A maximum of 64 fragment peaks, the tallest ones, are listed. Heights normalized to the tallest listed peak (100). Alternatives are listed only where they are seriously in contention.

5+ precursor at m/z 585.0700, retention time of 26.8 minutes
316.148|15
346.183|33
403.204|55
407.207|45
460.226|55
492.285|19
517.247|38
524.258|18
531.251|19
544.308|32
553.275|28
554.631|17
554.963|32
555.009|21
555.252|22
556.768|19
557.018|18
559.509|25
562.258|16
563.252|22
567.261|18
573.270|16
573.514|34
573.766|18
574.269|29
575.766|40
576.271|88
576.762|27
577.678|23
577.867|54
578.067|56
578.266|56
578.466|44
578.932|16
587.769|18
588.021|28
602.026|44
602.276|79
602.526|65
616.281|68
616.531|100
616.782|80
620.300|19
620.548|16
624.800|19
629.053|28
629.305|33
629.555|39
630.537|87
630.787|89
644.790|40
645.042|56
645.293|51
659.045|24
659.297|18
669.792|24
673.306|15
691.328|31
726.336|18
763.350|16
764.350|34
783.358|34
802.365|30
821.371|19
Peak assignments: 316.148 [y9(2+)]; 346.183 [y4]; 403.204 [y5]; 407.207 [b4]; 460.226 [y6]; 517.247 [y7]; 574.269 [y8]; 726.336 [b24(3+)]; 764.350 [b26(3+)]; 783.358 [b27(3+)]; 821.371 [b29(3+)]
Top hit: AHTPTPGIYM[Oxidation]GRPTHSGGGGGGGGGGGGGGGGGGR
Estimated probability: 0.85
Alternative assignments: anything else - 0.15
PTMs: oxidation on M10 | Molecular formula: C117H181N45O42S | Calculated mass: 2920.3131 Da | Mass error: +0.2 ppm | Cleavages seen: 8 of 34 | Protein: Transformer-2 protein homolog alpha (Tra2a, E9QP00) | Position in protein: 198-232

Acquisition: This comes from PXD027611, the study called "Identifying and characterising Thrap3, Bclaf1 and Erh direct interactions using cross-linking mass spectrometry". This one is from Mus musculus. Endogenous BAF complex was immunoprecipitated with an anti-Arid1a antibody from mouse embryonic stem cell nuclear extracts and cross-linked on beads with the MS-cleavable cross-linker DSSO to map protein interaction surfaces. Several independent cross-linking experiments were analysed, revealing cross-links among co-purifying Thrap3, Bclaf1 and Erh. Sample conditions: strain: mouse embryonic stem cells; material: nuclear extract; treatment: DSSO cross-linking; extract: anti-ARID1A immunoprecipitation, high-pH reversed-phase fractionated. Digestion: trypsin. Fragmentation was carried out by CID, with Orbitrap Fusion Lumos as the instrument.